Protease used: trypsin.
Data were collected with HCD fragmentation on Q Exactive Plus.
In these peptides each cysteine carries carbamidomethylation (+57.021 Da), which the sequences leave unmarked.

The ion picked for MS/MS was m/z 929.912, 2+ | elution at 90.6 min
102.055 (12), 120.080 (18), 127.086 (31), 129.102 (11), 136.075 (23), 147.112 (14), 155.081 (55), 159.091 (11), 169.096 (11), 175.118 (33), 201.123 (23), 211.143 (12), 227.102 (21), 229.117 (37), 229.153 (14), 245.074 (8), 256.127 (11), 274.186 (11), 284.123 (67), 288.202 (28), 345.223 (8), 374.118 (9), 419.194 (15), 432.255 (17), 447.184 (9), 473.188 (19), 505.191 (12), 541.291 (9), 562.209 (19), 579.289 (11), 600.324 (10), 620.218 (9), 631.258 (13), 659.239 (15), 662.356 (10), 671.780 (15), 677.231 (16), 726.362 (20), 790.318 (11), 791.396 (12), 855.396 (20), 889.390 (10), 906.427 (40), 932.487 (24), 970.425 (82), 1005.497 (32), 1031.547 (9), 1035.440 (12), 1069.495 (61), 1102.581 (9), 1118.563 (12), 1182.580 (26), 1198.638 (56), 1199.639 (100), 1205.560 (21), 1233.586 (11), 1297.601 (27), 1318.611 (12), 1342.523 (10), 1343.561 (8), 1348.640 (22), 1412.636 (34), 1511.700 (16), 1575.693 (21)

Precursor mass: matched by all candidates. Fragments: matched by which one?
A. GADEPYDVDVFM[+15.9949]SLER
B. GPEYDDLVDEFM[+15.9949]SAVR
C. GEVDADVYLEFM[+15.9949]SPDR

B fits best. A count of matched b and y ions gives 1 for A, 19 for B and 1 for C.

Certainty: very high
Peaks accounted for: 175.118 y1, 274.186 y2, 345.223 y3, 432.255 y4, 579.289 y5, 726.362 y6, 855.396 y7, 970.425 y8, 1069.495 y9, 1182.580 y10, 1297.601 y11, 1412.636 y12, 1575.693 y13, 155.081 b2, 284.123 b3, 447.184 b4, 562.209 b5, 790.318 b7, 889.390 b8, 662.356 y6-CH4SO, 791.396 y7-CH4SO, 906.427 y8-CH4SO, 1005.497 y9-CH4SO, 1348.640 y12-CH4SO, 1511.700 y13-CH4SO, 127.086 a2, 256.127 a3, 419.194 a4, 201.123 internal DL-CO, 227.102 internal PE, 229.117 internal DL, 245.074 internal DE, 505.191 internal PEYD, 620.218 internal PEYDD, 102.055 immonium E, 120.080 immonium F, 136.075 immonium Y